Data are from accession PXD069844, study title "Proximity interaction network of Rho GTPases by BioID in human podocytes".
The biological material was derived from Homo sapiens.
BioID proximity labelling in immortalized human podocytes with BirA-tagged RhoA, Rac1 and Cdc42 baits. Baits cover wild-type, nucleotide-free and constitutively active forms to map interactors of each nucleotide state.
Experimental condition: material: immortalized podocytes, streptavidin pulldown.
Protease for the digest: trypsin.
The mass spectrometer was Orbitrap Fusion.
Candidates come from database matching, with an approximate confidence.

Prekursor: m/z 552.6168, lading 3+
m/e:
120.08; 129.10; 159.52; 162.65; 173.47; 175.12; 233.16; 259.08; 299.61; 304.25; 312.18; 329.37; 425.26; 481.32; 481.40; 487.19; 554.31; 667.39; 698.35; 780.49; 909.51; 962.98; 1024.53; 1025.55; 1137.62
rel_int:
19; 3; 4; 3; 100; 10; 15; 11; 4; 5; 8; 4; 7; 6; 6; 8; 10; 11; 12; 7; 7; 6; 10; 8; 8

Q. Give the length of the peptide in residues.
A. 13 residues long.

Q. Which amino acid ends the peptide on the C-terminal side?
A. The residue is arginine (R).

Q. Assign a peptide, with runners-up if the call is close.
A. IFPC[+58.0055]LDELLEIHR (0.90)

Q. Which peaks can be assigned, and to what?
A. y1 175.12; y2 312.18; y3 425.26; y4 554.31; y5 667.39; y7 909.51; y8 1024.53; y9 1137.62; y11++ 698.35; a2 233.16; internal PC[+58.0055]LD 487.19; imm. F 120.08

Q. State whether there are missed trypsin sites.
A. No missed sites.